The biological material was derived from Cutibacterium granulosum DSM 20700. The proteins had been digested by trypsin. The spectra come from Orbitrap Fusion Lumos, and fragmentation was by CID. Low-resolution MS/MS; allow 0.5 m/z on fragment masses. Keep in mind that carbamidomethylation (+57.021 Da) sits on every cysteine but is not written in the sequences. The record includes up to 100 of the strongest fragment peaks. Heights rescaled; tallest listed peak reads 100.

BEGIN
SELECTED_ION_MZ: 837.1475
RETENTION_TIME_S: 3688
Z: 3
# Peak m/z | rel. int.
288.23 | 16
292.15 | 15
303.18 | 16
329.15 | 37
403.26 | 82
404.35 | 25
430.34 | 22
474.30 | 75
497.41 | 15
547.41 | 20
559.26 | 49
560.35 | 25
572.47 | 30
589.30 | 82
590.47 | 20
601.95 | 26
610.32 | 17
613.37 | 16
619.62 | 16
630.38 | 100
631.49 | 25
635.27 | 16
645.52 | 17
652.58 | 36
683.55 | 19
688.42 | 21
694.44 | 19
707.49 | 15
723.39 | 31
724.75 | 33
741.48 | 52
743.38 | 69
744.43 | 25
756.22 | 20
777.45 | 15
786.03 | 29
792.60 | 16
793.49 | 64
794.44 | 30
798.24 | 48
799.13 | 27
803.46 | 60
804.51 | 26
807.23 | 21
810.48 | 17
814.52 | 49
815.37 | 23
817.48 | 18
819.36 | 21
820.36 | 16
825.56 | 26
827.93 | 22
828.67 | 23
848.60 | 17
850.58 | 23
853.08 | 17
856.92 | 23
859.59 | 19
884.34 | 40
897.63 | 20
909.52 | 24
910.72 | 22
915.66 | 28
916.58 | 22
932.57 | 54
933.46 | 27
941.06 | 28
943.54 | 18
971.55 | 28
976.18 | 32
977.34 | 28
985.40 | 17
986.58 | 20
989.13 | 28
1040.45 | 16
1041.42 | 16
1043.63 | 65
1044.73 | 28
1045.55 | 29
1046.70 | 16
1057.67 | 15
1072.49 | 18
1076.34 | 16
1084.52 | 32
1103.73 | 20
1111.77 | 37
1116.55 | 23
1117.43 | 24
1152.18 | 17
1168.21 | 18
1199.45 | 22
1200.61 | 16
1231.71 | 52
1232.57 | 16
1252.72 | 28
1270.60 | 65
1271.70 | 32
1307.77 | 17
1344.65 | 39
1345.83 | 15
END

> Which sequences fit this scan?
KTHTILVPQLATYQTAIAEAALR 0.99

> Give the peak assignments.
630.38 is y(6), 743.38 is y(7), 1043.63 is y(10), 793.49 is b(7), 741.48 is b(21)+++, 559.26 is y(5), 814.52 is y(8), 798.24 is b(14)++, 884.34 is b(16)++, 1111.77 is b(21)++, 652.58 is b(12)++, 976.18 is b(18)++, 794.44 is b(7) 13C, 1044.73 is y(10) 13C, 915.66 is y(9), 601.95 is b(11)++, 631.49 is y(6) 13C, 744.43 is y(7) 13C, 815.37 is y(8) 13C, 430.34 is y(4), 1103.73 is a(10), 694.44 is b(6), 1168.21 is b(22)++, 810.48 is y(15)++, 848.60 is b(15)++, 1307.77 is y(12), 1076.34 is b(20)++, 613.37 is y(6)-NH3, 288.23 is y(2)

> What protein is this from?
CoA-substrate-specific enzyme activase (H641_01653, U1GMX3), residues 1023 to 1045.